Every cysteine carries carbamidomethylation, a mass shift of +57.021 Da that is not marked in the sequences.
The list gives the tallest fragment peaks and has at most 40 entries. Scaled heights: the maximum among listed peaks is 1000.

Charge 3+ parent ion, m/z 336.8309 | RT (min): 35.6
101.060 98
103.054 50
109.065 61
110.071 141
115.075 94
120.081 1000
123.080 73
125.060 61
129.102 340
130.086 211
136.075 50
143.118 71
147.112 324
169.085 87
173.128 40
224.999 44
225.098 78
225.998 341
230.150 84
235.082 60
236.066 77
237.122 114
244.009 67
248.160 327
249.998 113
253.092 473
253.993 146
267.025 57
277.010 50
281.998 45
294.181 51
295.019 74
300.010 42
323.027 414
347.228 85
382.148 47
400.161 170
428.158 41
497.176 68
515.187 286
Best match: DHFDFVTK
Probability correct: 99%
Mods: none
Formula: C47H65N11O14
Calculated monoisotopic mass: 1007.4712 Da
Intensity explained: 61%
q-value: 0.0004
Measured neutral mass: 1007.471 Da
Stretches of unproven order: D1-H2
Annotated peaks: 120.081: imm F, 253.092: b2, 129.102: y1-H2O, 248.160: y2, 147.112: y1, 515.187: b4, 130.086: y1-NH3, 400.161: b3, 110.071: imm H, 347.228: y3, 230.150: y2-H2O, 225.098: a2, 497.176: b4-H2O, 235.082: b2-H2O, 382.148: b3-H2O

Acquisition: Digestion protease: trypsin. Setup: Q Exactive, HCD.